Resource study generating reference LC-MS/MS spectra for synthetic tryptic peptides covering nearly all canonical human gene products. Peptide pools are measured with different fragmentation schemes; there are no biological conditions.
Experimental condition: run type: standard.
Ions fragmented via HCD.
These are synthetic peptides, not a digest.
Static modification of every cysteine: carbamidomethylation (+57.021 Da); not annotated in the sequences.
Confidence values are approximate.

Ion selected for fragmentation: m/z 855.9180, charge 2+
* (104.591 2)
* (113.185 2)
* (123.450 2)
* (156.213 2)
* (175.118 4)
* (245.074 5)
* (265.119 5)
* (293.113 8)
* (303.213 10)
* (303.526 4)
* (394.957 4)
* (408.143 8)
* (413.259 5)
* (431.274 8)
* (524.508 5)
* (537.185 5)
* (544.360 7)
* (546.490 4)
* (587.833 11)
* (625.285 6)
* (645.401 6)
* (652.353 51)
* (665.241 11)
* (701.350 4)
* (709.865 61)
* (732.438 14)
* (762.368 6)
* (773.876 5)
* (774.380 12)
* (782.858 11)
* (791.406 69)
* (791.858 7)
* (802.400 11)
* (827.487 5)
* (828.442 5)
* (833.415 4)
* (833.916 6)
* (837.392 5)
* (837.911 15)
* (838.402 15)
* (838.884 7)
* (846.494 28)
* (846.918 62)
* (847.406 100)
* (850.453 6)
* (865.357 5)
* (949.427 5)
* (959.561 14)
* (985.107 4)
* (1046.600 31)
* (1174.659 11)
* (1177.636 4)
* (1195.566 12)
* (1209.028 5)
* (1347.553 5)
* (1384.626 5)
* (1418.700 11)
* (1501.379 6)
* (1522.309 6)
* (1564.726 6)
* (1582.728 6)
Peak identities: 303.213 = y2, 431.274 = y3, 544.360 = y4, 645.401 = y5, 732.438 = y6, 846.494 = y7, 959.561 = y8, 1046.600 = y9, 1174.659 = y10, 587.833 = y10++, 652.353 = y11++, 1418.700 = y12, 709.865 = y12++, 774.380 = y13++, 293.113 = b2, 408.143 = b3, 537.185 = b4, 665.241 = b5, 865.357 = b7, 1564.726 = b13, 782.858 = b13++, 413.259 = y3-H2O, 701.350 = y12-NH3++, 265.119 = a2, 846.918 = p-H2O++, 847.406 = p-NH3++
ID: YEDEQSLNSTLQRK (99%)
Modified residues: none
Monoisotopic mass: 1709.8220 Da
Mass error: -0.3 ppm
Matched intensity: 66%
Bonds covered: 13 of 13
Precursor neutral mass: 1709.821 Da
Order not shown by the fragments: none